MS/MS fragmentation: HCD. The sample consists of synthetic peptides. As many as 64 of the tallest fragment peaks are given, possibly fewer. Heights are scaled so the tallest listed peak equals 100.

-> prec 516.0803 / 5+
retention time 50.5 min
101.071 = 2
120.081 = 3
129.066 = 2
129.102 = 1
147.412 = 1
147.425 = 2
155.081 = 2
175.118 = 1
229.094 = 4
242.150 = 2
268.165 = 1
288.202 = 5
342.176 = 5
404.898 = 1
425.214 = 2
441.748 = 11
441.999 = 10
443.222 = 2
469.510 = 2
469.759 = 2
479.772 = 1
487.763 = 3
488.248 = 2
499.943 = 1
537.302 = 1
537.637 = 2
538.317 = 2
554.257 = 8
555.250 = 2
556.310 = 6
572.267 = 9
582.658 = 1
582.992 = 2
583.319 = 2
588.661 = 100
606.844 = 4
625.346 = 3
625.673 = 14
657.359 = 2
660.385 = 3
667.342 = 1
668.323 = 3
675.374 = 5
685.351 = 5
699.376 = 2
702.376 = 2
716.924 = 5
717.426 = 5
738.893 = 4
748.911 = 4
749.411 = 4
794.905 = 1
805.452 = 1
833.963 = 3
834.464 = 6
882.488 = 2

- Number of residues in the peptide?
  A total of 21 residues.

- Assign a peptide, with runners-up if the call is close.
  NNLTELQPGLFHHLRFLEELR, near certain, 99%

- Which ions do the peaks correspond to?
  175.118 y1
288.202 y2
538.317 y8++
606.844 y9++
404.898 y9+++
675.374 y10++
748.911 y11++
805.452 y12++
537.302 y12+++
833.963 y13++
556.310 y13+++
882.488 y14++
588.661 y14+++
229.094 b2
342.176 b3
443.222 b4
572.267 b5
685.351 b6
425.214 b4-H2O
554.257 b5-H2O
667.342 b6-H2O
668.323 b6-NH3
657.359 a6
155.081 PG internal
242.150 LQ internal
268.165 PGL internal
101.071 Q immonium
120.081 F immonium
537.637 y12+++ isotope
749.411 y11++ isotope
834.464 y13++ isotope

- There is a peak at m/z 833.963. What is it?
  The m/z 833.963 peak is y13++, meaning the last 13 residues (GLFHHLRFLEELR), charge 2+.